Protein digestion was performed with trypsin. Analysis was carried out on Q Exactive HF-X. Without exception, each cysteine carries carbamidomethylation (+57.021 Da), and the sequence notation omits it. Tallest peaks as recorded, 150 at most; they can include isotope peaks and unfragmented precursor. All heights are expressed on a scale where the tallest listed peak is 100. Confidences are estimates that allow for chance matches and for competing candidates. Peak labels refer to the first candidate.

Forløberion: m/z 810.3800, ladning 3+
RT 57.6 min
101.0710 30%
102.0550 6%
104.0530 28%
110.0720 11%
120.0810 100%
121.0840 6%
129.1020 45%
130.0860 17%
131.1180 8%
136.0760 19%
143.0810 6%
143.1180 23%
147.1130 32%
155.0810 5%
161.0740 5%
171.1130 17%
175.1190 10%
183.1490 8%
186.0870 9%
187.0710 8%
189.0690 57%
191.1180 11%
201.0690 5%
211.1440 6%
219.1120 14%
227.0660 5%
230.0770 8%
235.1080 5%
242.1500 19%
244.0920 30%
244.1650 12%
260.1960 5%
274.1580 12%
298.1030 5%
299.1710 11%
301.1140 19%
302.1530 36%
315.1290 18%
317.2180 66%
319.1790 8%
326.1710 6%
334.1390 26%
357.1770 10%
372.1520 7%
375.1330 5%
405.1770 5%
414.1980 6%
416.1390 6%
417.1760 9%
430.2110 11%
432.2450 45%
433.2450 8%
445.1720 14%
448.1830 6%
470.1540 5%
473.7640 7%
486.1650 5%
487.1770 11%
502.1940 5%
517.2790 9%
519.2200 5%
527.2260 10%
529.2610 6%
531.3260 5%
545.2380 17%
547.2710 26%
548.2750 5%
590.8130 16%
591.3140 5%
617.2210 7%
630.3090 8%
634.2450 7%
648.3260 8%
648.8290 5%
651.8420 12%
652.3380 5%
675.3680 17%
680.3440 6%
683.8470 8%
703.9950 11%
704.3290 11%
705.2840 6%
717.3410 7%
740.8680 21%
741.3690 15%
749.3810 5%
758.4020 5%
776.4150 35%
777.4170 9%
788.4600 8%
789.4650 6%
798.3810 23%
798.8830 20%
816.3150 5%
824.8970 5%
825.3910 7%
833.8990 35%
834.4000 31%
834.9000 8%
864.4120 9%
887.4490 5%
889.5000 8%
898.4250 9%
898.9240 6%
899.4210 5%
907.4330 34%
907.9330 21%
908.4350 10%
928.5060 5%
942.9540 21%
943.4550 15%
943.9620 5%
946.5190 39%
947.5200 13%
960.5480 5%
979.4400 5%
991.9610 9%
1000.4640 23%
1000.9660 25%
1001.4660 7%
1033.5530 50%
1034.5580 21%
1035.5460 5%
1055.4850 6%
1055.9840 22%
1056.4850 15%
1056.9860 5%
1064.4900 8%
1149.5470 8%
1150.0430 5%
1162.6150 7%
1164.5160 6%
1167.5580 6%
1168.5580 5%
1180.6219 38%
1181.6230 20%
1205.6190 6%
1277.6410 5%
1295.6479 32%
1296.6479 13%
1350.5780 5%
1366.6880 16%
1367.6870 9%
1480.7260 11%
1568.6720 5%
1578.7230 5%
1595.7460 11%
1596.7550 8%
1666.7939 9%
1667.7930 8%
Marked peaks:
101.07	Q immonium
104.05	M immonium
120.08	F immonium
121.08	F immonium isotope
129.10	y1-H2O
130.09	y1-NH3
143.12	int(GI-CO)
147.11	y1
161.07	a2
171.11	int(GI)
186.09	int(NA)
187.07	int(DA)
189.07	b2
191.12	int(AF-CO)
219.11	int(AF)
230.08	int(DN)
235.11	int(FS)
242.15	int(IQ)
244.09	int(QD)
260.20	y2
274.16	a3
299.17	int(GIQ)
301.11	int(ADN)
302.15	b3
315.13	int(QDA)
317.22	y3
334.14	int(DAF)
357.18	int(IQD)
372.15	int(ADNA)
405.18	int(DAFA)
414.20	int(GIQD)
416.14	int(DNAD)
430.21	b4
432.25	y4
433.25	y4 isotope
448.18	int(FADN)
473.76	y9++
517.28	y10++
527.23	b5-H2O
529.26	y5-H2O
545.24	b5
547.27	y5
548.28	y5 isotope
590.81	y11++
591.31	y11++ isotope
648.33	y12++
648.83	y12++ isotope
675.37	y6
683.85	y13++
740.87	y14++
741.37	y14++ isotope
758.40	y7-H2O
776.42	y7
777.42	y7 isotope
798.38	y15++
798.88	y15++ isotope
824.90	y16-H2O++
825.39	y16-NH3++
833.90	y16++
834.40	y16++ isotope
834.90	y16++ 2nd isotope
889.50	y8
898.43	y17-H2O++
898.92	y17-H2O++ isotope
899.42	y17-H2O++ 2nd isotope
907.43	y17++
907.93	y17++ isotope
908.44	y17++ 2nd isotope
928.51	y9-H2O
942.95	y18++
943.46	y18++ isotope
943.96	y18++ 2nd isotope
946.52	y9
947.52	y9 isotope
991.96	y19-NH3++
1000.46	y19++
1000.97	y19++ isotope
1001.47	y19++ 2nd isotope
1033.55	y10
1034.56	y10 isotope
1055.49	y20-H2O++
1055.98	y20-NH3++
1056.49	y20-NH3++ isotope
1056.99	y20-NH3++ 2nd isotope
1064.49	y20++
1149.55	y22++
1150.04	y22++ isotope
1162.62	y11-H2O
1180.62	y11
1181.62	y11 isotope
1277.64	y12-H2O
1295.65	y12
1296.65	y12 isotope
1366.69	y13
1367.69	y13 isotope
1480.73	y14
1578.72	y15-NH3
1595.75	y15
1596.76	y15 isotope
1666.79	y16
1667.79	y16 isotope
Peptide: MGIQDAFADNADFSGLTKDN[Deamidated]GLK (very strong)
Mods: deamidation on N20
Molecular formula: C104H161N27O38S
Calculated monoisotopic mass: 2428.1217 Da
Precursor error: -1.4 ppm
Explained intensity: 83%
Bond coverage: 22 of 22
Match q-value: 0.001
Neutral mass: 2428.118 Da